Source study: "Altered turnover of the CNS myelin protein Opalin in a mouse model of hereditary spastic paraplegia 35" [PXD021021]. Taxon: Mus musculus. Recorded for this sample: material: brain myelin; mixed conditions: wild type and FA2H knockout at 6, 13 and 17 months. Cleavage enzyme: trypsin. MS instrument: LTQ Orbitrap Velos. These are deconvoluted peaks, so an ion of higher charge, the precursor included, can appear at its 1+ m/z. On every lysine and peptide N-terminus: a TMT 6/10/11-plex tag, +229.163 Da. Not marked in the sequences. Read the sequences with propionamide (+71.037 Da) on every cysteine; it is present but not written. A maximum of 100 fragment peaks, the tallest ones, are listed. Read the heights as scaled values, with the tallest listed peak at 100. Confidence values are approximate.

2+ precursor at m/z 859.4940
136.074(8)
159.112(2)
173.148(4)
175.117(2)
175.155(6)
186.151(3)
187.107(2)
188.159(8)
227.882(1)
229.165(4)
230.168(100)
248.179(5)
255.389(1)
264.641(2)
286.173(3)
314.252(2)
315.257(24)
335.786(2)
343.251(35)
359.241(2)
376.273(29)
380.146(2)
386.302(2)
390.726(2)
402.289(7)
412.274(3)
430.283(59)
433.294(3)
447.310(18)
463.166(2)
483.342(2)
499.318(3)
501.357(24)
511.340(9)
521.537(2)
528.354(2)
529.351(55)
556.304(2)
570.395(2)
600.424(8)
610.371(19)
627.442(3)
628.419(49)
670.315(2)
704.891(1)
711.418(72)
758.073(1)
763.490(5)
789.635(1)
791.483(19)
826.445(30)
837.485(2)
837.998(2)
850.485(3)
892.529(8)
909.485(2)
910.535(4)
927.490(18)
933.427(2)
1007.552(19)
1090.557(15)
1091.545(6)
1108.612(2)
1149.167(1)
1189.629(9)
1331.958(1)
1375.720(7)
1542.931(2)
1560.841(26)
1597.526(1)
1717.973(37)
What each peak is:
376.273,y1
447.310,y2
610.371,y3
711.418,y4
826.445,y5
927.490,y6
1090.557,y7
1189.629,y8
1375.720,y10
343.251,b1
430.283,b2
529.351,b3
628.419,b4
791.483,b5
892.529,b6
1007.552,b7
909.485,y6-H2O
412.274,b2-H2O
511.340,b3-H2O
315.257,a1
402.289,a2
501.357,a3
600.424,a4
763.490,a5
850.485,precursor-H2O^2
1717.973,precursor
159.112,internal-SV-CO
187.107,internal-SV
286.173,internal-SVV
136.074,immonium Y
230.168,tag ion
Proposed peptide: LSVVYTN(deam)TYAK (0.99)
PTMs: deamidation on N7; Molecular formula: C74[13C]8H130N14[15N]2O23; Theoretical neutral mass: 1716.9704 Da; Precursor error: +1.8 ppm; Cleavages seen: 10 of 10; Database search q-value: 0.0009; Species: Mus musculus